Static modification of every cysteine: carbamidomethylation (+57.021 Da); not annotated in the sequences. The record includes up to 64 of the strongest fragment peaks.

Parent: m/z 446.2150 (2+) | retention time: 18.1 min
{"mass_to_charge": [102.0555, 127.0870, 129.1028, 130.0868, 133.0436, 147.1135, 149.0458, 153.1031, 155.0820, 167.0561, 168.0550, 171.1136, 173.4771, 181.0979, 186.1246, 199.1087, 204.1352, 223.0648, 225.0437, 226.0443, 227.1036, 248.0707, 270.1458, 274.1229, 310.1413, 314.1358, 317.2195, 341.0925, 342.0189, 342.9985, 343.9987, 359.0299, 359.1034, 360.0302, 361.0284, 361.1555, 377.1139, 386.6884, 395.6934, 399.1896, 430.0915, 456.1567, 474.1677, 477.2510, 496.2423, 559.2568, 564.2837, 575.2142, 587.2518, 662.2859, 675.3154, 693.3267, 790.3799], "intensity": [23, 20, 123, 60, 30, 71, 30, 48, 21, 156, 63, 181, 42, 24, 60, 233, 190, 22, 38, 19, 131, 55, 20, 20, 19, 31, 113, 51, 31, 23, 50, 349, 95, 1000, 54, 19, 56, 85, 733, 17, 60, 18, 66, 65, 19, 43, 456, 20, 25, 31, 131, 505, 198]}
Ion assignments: {"147.1135": "y1 +K", "204.1352": "y2 +G", "317.2195": "y3 +L", "477.2510": "y4 +C", "564.2837": "y5 +S", "693.3267": "y6 +E", "790.3799": "y7 +P", "395.6934": "y7^2+", "199.1087": "b2 +TP", "575.2142": "b5 +ESC", "129.1028": "y1-H2O", "130.0868": "y1-NH3", "186.1246": "y2-H2O", "675.3154": "y6-H2O", "386.6884": "y7-H2O^2+", "181.0979": "b2-H2O", "310.1413": "b3-H2O", "171.1136": "a2", "227.1036": "int(PE)", "248.0707": "int(SC)", "274.1229": "int(CL)", "314.1358": "int(PES)", "359.1034": "int(ESC-H2O)", "361.1555": "int(SCL)", "377.1139": "int(ESC)", "474.1677": "int(PESC)", "587.2518": "int(PESCL)", "102.0555": "Imm-E", "133.0436": "Imm-C(cam)"}
Peptide candidates:
1. TPESCLGK, probability 99%
Modifications: only the fixed ones; Formula: C36H62N10O14S; Explained intensity: 63%; Bonds covered: 7 of 7; Source protein: Sulfite reductase, dissimilatory-type subunit alpha (dsvA, P45574); Protein positions: 173-180

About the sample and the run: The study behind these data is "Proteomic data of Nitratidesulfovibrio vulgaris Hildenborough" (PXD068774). Sample from Nitratidesulfovibrio vulgaris str. Hildenborough. Recorded for this sample: strain: Hildenborough DSM 644; material: whole cell pellet; treatment: no sulfamethoxazole; dose: 0 µM; medium: hydrogen, acetate, sulfate; time: day 31, late stationary phase; extract: tryptic digest of crude extract. Protein cleavage by trypsin. The spectra come from Orbitrap Fusion, and fragmentation was by HCD.